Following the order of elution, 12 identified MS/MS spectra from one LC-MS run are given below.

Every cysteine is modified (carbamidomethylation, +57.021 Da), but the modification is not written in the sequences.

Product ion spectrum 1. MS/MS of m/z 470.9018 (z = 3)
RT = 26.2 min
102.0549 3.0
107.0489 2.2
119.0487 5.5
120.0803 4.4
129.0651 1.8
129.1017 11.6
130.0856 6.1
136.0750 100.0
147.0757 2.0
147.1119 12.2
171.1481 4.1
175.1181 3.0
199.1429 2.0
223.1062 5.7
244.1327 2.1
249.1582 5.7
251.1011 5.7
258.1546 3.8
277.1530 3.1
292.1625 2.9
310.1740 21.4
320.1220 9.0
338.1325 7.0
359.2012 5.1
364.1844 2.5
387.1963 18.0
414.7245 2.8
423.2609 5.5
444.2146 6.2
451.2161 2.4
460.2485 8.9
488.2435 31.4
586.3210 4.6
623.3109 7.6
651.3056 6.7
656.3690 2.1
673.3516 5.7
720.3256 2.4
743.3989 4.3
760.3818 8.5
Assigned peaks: {"Imm-E": 102.0549, "y1-H2O": 129.1017, "y1-NH3": 130.0856, "Imm-Y": 136.0750, "y2-NH3^2+": 147.0757, "y1": 147.1119, "internal YS-CO": 223.1062, "internal YI-CO": 249.1582, "internal YS": 251.1011, "b2": 258.1546, "internal YI": 277.1530, "y2-H2O": 292.1625, "y2": 310.1740, "internal YSS-H2O": 320.1220, "internal YSS": 338.1325, "a3": 359.2012, "internal SYI": 364.1844, "b3": 387.1963, "y3": 423.2609, "internal SSYI": 451.2161, "a4": 460.2485, "b4": 488.2435, "y4": 586.3210, "a5": 623.3109, "b5": 651.3056, "y5": 673.3516, "b6-H2O": 720.3256, "y6": 760.3818}
ID: RTETYSSYIYK (99%)
Modifications: none; Molecular formula: C64H95N15O21; Monoisotopic mass: 1409.6827 Da; Backbone bonds with an ion: 9 of 10; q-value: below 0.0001

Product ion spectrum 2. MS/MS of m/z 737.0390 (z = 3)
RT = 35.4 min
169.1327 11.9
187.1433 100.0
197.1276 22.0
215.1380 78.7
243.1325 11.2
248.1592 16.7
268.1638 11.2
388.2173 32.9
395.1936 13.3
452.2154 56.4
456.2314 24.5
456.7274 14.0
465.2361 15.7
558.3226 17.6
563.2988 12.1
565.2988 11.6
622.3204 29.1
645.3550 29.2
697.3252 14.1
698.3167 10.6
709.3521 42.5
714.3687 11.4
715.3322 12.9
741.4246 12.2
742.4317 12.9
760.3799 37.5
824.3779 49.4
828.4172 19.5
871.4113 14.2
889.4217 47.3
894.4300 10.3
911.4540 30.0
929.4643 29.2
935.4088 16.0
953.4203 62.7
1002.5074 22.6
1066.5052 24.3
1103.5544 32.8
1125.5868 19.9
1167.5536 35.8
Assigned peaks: {"a2": 187.1433, "b2-H2O": 197.1276, "b2": 215.1380, "internal IE": 243.1325, "y2": 248.1592, "b3-H2O": 268.1638, "y4-CH4SO": 388.2173, "y3": 395.1936, "y4": 452.2154, "b9-H2O^2+": 456.2314, "b9-NH3^2+": 456.7274, "b9^2+": 465.2361, "y6-CH4SO": 558.3226, "b11-H2O^2+": 563.2988, "y5": 565.2988, "y6": 622.3204, "y7-CH4SO": 645.3550, "y7": 709.3521, "b7": 714.3687, "y8-CH4SO": 760.3799, "y8": 824.3779, "b8": 828.4172, "y9-CH4SO": 889.4217, "b9-H2O": 911.4540, "b9": 929.4643, "y9-H2O": 935.4088, "y9": 953.4203, "y10-CH4SO": 1002.5074, "y10": 1066.5052, "y11-CH4SO": 1103.5544, "b11-H2O": 1125.5868, "y11": 1167.5536}
ID: LTADKANNTLTIEDSGIGM[+15.9949]TK (99%)
Modifications: oxidation on M19; Molecular formula: C91H157N25O36S; Monoisotopic mass: 2208.0944 Da; Backbone bonds with an ion: 14 of 20; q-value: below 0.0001

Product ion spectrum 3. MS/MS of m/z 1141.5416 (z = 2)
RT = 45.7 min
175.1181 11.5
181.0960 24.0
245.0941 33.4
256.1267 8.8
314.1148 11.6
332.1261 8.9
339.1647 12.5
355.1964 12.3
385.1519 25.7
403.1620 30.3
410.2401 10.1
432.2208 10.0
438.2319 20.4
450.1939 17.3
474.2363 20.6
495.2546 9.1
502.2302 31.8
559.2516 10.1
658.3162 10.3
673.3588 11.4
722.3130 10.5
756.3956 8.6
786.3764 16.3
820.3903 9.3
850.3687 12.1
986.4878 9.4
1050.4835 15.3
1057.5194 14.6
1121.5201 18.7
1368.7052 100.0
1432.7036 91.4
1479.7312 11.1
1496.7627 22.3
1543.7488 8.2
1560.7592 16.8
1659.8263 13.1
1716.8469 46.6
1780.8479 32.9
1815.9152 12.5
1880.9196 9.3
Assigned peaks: {"y1": 175.1181, "b2-CH4SO": 181.0960, "b2": 245.0941, "internal PSA": 256.1267, "b3-H2O": 314.1148, "b3": 332.1261, "b4-CH4SO": 339.1647, "internal PSAV": 355.1964, "b4-H2O": 385.1519, "b4": 403.1620, "y3": 432.2208, "b5-CH4SO": 438.2319, "a5": 474.2363, "b6-CH4SO": 495.2546, "b5": 502.2302, "b6": 559.2516, "b7-CH4SO": 658.3162, "y6": 673.3588, "b7": 722.3130, "y7-CH4SO": 756.3956, "b8-CH4SO": 786.3764, "y7": 820.3903, "b8": 850.3687, "y9-CH4SO": 986.4878, "y9": 1050.4835, "y10-CH4SO": 1057.5194, "y10": 1121.5201, "y13-CH4SO": 1368.7052, "y13": 1432.7036, "y14-CH4SO": 1496.7627, "y14": 1560.7592, "y15-CH4SO": 1659.8263, "y16-CH4SO": 1716.8469, "y16": 1780.8479, "y17-CH4SO": 1815.9152}
ID: M[+15.9949]PSAVGYQPTLATEM[+15.9949]GALQER (99%)
Modifications: oxidation on M1 and oxidation on M15; Molecular formula: C96H156N26O34S2; Monoisotopic mass: 2281.0719 Da; Backbone bonds with an ion: 13 of 20; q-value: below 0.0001

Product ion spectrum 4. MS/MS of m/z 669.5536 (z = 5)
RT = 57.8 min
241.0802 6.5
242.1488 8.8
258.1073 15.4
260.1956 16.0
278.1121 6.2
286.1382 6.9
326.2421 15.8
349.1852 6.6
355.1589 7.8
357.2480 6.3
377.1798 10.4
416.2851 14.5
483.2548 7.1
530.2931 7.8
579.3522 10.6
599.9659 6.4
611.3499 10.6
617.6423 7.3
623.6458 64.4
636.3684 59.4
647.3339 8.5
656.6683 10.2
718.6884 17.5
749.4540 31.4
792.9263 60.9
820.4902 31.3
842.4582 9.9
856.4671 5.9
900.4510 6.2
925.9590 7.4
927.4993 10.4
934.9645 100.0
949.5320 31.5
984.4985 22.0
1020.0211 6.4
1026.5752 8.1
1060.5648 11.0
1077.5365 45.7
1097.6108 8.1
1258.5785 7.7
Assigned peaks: {"internal IQ": 242.1488, "internal QE": 258.1073, "y2": 260.1956, "internal GYG": 278.1121, "internal DVA": 286.1382, "b4": 355.1589, "internal GYGV": 377.1798, "y4": 416.2851, "b5": 483.2548, "y10-H2O^2+": 530.2931, "y5": 579.3522, "b6": 611.3499, "b19^3+": 623.6458, "y6": 636.3684, "b20^3+": 656.6683, "b22^3+": 718.6884, "y7": 749.4540, "y8": 820.4902, "b19-H2O^2+": 925.9590, "b19^2+": 934.9645, "y9": 949.5320, "b20^2+": 984.4985, "b21^2+": 1020.0211, "y10-NH3": 1060.5648, "b22^2+": 1077.5365}
ID: APADKKPVAFVFHGGSGSDVADIQEAIGYGVIK (90%)
Modifications: none; Molecular formula: C152H235N39O46; Monoisotopic mass: 3342.7248 Da; Backbone bonds with an ion: 14 of 32; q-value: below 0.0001

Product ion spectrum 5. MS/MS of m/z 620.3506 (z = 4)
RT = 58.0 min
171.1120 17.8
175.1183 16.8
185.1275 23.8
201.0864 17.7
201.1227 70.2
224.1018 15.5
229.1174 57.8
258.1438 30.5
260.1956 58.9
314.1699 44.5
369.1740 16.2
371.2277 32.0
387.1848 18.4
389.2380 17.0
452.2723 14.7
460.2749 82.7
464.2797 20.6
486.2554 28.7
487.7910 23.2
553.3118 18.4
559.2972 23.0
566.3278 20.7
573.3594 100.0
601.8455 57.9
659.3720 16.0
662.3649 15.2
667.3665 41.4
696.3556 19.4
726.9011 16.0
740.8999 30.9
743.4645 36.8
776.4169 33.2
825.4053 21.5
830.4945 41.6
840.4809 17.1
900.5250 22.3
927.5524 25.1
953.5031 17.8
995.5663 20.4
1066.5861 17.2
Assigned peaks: {"internal GI": 171.1120, "internal IA": 185.1275, "internal AE": 201.0864, "a2": 201.1227, "b2": 229.1174, "internal TGV": 258.1438, "y2": 260.1956, "internal IAE": 314.1699, "b4-H2O": 369.1740, "y3-H2O": 371.2277, "b4": 387.1848, "y3": 389.2380, "y4": 460.2749, "y9^2+": 464.2797, "b5": 486.2554, "b11^2+": 566.3278, "y5": 573.3594, "b12^2+": 601.8455, "b13^2+": 667.3665, "b14^2+": 740.8999, "y7": 743.4645, "b15^2+": 776.4169, "y8": 830.4945, "y9": 927.5524}
ID: VETGVIKPGIHAMFAPSGIIAEIK (99%)
Modifications: none; Molecular formula: C114H188N28O31S; Monoisotopic mass: 2477.3716 Da; Backbone bonds with an ion: 14 of 23; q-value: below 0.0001

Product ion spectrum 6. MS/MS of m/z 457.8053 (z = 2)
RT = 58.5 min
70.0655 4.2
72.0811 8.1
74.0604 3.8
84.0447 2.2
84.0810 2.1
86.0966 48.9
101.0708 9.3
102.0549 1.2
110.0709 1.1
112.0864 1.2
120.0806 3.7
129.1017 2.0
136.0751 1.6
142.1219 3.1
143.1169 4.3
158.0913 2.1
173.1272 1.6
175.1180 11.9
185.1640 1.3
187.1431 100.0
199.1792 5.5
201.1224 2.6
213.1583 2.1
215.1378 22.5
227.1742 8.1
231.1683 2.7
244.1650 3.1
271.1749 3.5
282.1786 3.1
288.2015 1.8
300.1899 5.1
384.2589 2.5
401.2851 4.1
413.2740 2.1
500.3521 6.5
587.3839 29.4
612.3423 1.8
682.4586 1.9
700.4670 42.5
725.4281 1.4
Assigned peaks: {"Imm-V": 72.0811, "a1": 74.0604, "Imm-L/I": 86.0966, "Imm-R-NH3": 112.0864, "y1-NH3": 158.0913, "internal IS-CO": 173.1272, "y1": 175.1180, "internal VL-CO": 185.1640, "a2": 187.1431, "internal II-CO": 199.1792, "internal IS": 201.1224, "internal VL": 213.1583, "b2": 215.1378, "internal II": 227.1742, "y2-NH3": 271.1749, "internal ISV-H2O": 282.1786, "y2": 288.2015, "internal ISV": 300.1899, "y3-NH3": 384.2589, "y3": 401.2851, "internal IISV": 413.2740, "y4": 500.3521, "y5": 587.3839, "y6-H2O": 682.4586, "y6": 700.4670}
ID: TIISVLLR (99%)
Modifications: none; Molecular formula: C42H79N11O11; Monoisotopic mass: 913.5961 Da; Backbone bonds with an ion: 6 of 7; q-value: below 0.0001

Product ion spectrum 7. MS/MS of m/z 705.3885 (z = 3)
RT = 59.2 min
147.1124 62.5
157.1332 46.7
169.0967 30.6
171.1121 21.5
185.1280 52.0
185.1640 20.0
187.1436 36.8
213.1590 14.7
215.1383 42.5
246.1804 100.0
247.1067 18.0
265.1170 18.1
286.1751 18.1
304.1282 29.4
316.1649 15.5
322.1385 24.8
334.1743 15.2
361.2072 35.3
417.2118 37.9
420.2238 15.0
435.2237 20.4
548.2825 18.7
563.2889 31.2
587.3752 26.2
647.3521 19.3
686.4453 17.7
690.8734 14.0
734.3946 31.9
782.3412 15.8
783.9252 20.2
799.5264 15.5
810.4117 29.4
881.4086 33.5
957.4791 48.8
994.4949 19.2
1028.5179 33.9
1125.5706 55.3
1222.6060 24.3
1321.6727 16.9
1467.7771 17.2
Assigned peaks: {"y1": 147.1124, "b2": 171.1121, "y2": 246.1804, "internal GYT-H2O": 304.1282, "b3-H2O": 316.1649, "internal GYT": 322.1385, "b3": 334.1743, "y3": 361.2072, "b4-H2O": 417.2118, "b4": 435.2237, "y5": 587.3752, "y6": 686.4453, "y13^2+": 690.8734, "y15^2+": 783.9252, "y7": 799.5264, "y14": 1467.7771}
ID: LGYTLVSGGTDNHLVLIDVK (99%)
Modifications: none; Molecular formula: C95H156N24O30; Monoisotopic mass: 2113.1419 Da; Backbone bonds with an ion: 12 of 19; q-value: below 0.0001

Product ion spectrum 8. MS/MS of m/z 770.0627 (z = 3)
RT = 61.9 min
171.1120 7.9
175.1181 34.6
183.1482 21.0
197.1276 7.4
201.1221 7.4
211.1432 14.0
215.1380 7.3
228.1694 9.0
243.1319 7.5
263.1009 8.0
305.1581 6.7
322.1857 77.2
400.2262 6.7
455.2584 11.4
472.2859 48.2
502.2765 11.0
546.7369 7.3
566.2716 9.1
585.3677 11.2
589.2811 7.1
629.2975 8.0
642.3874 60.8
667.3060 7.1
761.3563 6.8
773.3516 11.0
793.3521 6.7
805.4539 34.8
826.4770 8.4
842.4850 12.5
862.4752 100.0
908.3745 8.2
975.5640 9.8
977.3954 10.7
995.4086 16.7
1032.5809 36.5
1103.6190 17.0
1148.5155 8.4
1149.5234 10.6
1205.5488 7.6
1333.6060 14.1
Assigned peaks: {"internal GI": 171.1120, "y1": 175.1181, "internal PL-CO": 183.1482, "internal IS": 201.1221, "internal PL": 211.1432, "y4-NH3": 455.2584, "y4": 472.2859, "b11^2+": 546.7369, "y5": 585.3677, "y6": 642.3874, "b14^2+": 667.3060, "b8": 793.3521, "y7": 805.4539, "y8": 862.4752, "b9": 908.3745, "y9": 975.5640, "b10-H2O": 977.3954, "b10": 995.4086, "y10": 1032.5809, "y11": 1103.6190, "b12": 1205.5488, "b14": 1333.6060}
ID: GQGQDHGIDSPLAGLGYGLPISR (99%)
Modifications: none; Molecular formula: C100H158N30O33; Monoisotopic mass: 2307.1608 Da; Backbone bonds with an ion: 13 of 22; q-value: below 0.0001

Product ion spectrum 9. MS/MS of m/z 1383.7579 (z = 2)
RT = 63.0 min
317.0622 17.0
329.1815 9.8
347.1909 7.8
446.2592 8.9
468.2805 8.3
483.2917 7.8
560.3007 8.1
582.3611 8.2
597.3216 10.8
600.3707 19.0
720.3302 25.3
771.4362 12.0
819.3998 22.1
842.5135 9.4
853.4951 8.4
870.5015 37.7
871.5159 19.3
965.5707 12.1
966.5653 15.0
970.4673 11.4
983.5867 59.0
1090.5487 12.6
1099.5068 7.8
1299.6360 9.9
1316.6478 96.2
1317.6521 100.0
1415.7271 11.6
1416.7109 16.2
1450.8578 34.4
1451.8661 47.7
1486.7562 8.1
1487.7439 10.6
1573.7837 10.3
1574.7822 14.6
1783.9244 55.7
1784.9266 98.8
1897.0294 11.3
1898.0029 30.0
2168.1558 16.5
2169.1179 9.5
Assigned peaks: {"y3-H2O": 329.1815, "y3": 347.1909, "y4": 446.2592, "internal PLSAV": 468.2805, "b5-H2O": 483.2917, "y5": 560.3007, "b6-H2O": 582.3611, "internal PEGTIV": 597.3216, "b6": 600.3707, "y6": 720.3302, "b8": 771.4362, "y7": 819.3998, "b9": 870.5015, "b10-H2O": 965.5707, "b10-NH3": 966.5653, "b10": 983.5867, "y10": 1090.5487, "y12-NH3": 1299.6360, "y12": 1316.6478, "y12 13C": 1317.6521, "y13": 1415.7271, "b15": 1450.8578, "b15 13C": 1451.8661, "y14": 1486.7562, "y15": 1573.7837, "y15 13C": 1574.7822, "y17": 1783.9244, "y17 13C": 1784.9266}
ID: KASLTVGNVLPLSAVPEGTIVCNVEAK (99%)
Modifications: only the fixed ones; Molecular formula: C121H208N32O39S; Monoisotopic mass: 2765.4997 Da; Backbone bonds with an ion: 14 of 26; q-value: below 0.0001

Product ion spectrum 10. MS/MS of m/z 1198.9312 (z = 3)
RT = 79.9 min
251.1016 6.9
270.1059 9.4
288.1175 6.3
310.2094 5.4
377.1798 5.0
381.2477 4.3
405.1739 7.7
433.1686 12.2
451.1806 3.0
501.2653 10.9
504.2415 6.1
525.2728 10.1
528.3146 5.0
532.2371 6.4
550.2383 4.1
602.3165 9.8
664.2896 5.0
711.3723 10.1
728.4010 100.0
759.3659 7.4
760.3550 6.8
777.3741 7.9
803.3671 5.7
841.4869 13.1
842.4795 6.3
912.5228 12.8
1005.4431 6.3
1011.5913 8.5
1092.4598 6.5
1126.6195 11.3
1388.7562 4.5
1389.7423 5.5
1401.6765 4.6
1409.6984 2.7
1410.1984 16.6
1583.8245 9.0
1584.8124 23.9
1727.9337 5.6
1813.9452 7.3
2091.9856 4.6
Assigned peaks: {"internal SY": 251.1016, "b3-H2O": 270.1059, "b3": 288.1175, "internal IPV": 310.2094, "internal YVN": 377.1798, "internal PVIA": 381.2477, "b4-H2O": 433.1686, "b4": 451.1806, "internal PANNK": 525.2728, "internal PVIAF": 528.3146, "b5-H2O": 532.2371, "b6": 664.2896, "y7-NH3": 711.3723, "y7": 728.4010, "b7-H2O": 759.3659, "b7-NH3": 760.3550, "b7": 777.3741, "y8": 841.4869, "y9": 912.5228, "y10": 1011.5913, "y11": 1126.6195, "y13": 1388.7562, "y26^2+": 1409.6984}
ID: EASYVNIPVIAFCDSDSPLQYVDVAIPANNKGK (90%)
Modifications: only the fixed ones; Molecular formula: C160H248N40O52S; Monoisotopic mass: 3593.7712 Da; Backbone bonds with an ion: 10 of 32; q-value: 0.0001

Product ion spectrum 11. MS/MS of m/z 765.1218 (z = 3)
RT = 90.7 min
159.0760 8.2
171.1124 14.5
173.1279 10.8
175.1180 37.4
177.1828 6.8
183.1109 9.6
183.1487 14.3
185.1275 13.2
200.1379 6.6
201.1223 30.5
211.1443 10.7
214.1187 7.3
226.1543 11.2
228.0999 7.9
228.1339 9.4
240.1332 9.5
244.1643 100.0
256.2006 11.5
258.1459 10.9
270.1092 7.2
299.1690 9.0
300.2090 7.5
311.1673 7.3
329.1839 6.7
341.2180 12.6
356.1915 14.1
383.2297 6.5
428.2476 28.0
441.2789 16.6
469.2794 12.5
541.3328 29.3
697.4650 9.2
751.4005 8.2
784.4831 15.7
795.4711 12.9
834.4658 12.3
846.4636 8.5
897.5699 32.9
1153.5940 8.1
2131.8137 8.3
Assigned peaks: {"b2": 185.1275, "y2-H2O": 226.1543, "internal IGG": 228.1339, "internal VTG-H2O": 240.1332, "y2": 244.1643, "internal VTG": 258.1459, "b4": 299.1690, "internal IVGA": 341.2180, "b5": 356.1915, "a6": 441.2789, "b6": 469.2794, "y7": 697.4650, "y8": 784.4831, "b10": 795.4711, "y9": 897.5699}
ID: AIGGGIVGAVTGVTGSVISGIVAIPK (90%)
Modifications: none; Molecular formula: C103H181N27O31; Monoisotopic mass: 2292.3417 Da; Backbone bonds with an ion: 9 of 25; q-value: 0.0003

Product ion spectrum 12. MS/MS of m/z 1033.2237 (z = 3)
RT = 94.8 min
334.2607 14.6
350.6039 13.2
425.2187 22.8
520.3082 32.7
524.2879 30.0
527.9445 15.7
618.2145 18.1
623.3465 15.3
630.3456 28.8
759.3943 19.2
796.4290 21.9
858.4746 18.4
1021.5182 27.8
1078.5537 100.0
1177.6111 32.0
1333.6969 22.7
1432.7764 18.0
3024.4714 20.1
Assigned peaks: {"internal PPMV": 425.2187, "internal PPMVV": 524.2879, "y6": 630.3456, "y7": 759.3943, "y8": 858.4746, "y9": 1021.5182, "y10": 1078.5537, "y11": 1177.6111, "y13": 1333.6969, "y14": 1432.7764}
ID: EVVDAVSIVETPPMVVVGVVGYVETPSGLR (90%)
Modifications: none; Molecular formula: C139H229N33O44S; Monoisotopic mass: 3096.6417 Da; Backbone bonds with an ion: 8 of 29; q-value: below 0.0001

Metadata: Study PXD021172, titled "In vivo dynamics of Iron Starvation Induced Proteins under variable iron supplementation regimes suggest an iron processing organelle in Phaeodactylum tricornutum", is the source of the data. The sample originates from Phaeodactylum tricornutum. Experimental condition: material: cells. Proteins were subjected to digestion with trypsin. Instrument of acquisition: Q Exactive Plus.